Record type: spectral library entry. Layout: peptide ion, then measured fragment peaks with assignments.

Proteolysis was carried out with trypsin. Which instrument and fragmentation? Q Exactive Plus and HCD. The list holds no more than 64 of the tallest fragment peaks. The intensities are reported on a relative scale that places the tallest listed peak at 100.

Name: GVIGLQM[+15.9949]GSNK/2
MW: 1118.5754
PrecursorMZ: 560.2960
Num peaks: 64
101.07 5 imm. Q
102.06 3
104.05 3 imm. M
110.07 21
112.09 3
120.08 10
129.10 100 a2
130.09 7 y1-NH3
136.08 13
143.12 8 internal-IG-CO
147.11 16 y1
157.10 15 b2
157.11 4
171.11 12 internal-IG
173.13 4
175.12 10
181.10 4
183.15 3
185.09 3
186.12 4
187.14 3
197.13 5
199.11 6
199.18 4
203.10 5
213.09 4
225.10 4
228.33 3
242.15 4 internal-LQ
242.19 4 a3
244.13 3 y2-NH3
246.18 3
270.18 5 b3
299.21 4 a4
327.20 8 b4
360.15 3
405.21 7 y4
448.25 5
488.25 5 y5-CH4SO
551.26 4
552.25 10 y5
554.31 19
568.28 10
599.28 5
616.30 6 y6-CH4SO
653.37 14
662.29 5 y6-H2O
663.28 8 y6-NH3
667.38 3
680.30 8 y6
681.37 9
698.39 4
769.42 4
786.41 27 y8-CH4SO
788.40 3
793.39 8 y7
809.46 5
810.46 6
850.41 50 y8
865.48 17
866.49 19
899.49 7 y9-CH4SO
962.54 3
963.48 10 y9
How sure: near certain, 99%